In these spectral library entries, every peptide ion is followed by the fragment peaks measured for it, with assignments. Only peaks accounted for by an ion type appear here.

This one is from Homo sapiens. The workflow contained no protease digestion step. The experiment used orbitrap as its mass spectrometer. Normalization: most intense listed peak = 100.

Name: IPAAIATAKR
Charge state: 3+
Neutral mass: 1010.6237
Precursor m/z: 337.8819
mass/charge, height (%), ion
141.103, 31, internal-PA-CO
157.134, 14, internal-AI-CO
169.098, 35, internal-PA
175.119, 32, y1
183.150, 4, a2
185.129, 8, internal-AI
211.144, 5, b2
240.135, 37, internal-PAA
256.166, 6, internal-AAI
286.189, 4, y2-NH3
303.214, 6, y2
325.224, 8, a4
353.220, 11, b4
357.228, 3, y3-NH3
374.252, 18, y3
458.272, 4, y4-NH3
475.300, 41, y4
528.327, 9, y5-H2O
529.307, 5, y5-NH3
546.337, 100, y5
641.411, 12, y6-H2O
659.421, 58, y6
713.436, 3, y7-NH3
730.459, 66, y7
783.488, 5, y8-H2O
784.473, 3, y8-NH3
801.497, 61, y8
880.541, 9, y9-H2O
898.547, 22, y9
Certainty: almost certain

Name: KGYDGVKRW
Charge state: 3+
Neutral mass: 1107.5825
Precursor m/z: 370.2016
mass/charge, height (%), ion
136.076, 61, immonium Y
159.092, 28, immonium W
169.098, 5, b2-NH3
193.098, 74, internal-GY-CO
205.098, 3, y1
221.093, 15, internal-GY
245.152, 3, y3++
279.099, 3, internal-YD
285.205, 4, internal-KR
332.161, 4, b3-NH3
336.120, 6, internal-GYD
344.173, 4, y2-NH3
349.190, 3, b3
361.199, 19, y2
393.142, 3, internal-GYDG
446.206, 2, b4-H2O
447.187, 8, b4-NH3
464.215, 4, b4
472.272, 12, y3-NH3
481.747, 4, y8-H2O++
489.294, 67, y3
588.364, 18, y4
628.359, 2, y5-NH3
645.384, 94, y5
742.400, 9, y6-H2O
743.391, 6, y6-NH3
760.412, 100, y6
923.473, 16, y7
980.497, 35, y8
Certainty: almost certain